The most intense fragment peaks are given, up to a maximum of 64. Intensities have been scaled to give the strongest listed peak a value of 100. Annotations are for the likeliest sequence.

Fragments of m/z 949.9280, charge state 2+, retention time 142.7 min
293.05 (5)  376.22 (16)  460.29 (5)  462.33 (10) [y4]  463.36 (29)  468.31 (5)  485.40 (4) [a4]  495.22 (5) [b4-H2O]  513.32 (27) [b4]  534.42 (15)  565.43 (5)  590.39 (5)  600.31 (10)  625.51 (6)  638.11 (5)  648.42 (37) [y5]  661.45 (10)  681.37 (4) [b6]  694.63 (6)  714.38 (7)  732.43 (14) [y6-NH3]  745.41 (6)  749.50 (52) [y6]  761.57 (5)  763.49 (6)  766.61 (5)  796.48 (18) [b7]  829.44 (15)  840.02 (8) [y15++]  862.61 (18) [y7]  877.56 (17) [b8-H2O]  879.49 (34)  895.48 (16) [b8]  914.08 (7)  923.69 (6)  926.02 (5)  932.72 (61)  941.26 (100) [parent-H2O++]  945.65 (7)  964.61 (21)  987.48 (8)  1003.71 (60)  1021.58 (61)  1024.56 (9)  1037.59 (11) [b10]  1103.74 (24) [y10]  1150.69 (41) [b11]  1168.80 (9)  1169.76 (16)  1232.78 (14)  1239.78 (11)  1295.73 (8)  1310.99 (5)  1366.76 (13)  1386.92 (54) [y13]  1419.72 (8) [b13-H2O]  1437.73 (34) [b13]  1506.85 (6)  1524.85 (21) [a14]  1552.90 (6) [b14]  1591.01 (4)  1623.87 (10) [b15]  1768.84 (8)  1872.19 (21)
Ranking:
#1 YGYEPADVAALTWDATR | near certain
PTMs: none | Calculated monoisotopic mass: 1897.8846 Da | Error: -22.7 ppm | Matched intensity: 49% | Cleavages seen: 11 of 16 | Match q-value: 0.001 | Source protein: Amino acid ABC transporter, substrate binding protein (dnl_43310, A0A975GHW3) | Protein positions: 301-317 | Taxon: Desulfonema limicola

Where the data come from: Biological source: Desulfonema limicola str. Jadebusen. Experimental condition: strain: Jadebusen; material: cells; extract: whole-cell urea/thiourea lysate, tryptic in-solution digest (shotgun). Protease for the digest: trypsin. Instrument for these spectra: Bruker Daltonics amaZon series. Fragment tolerance: 0.5 m/z.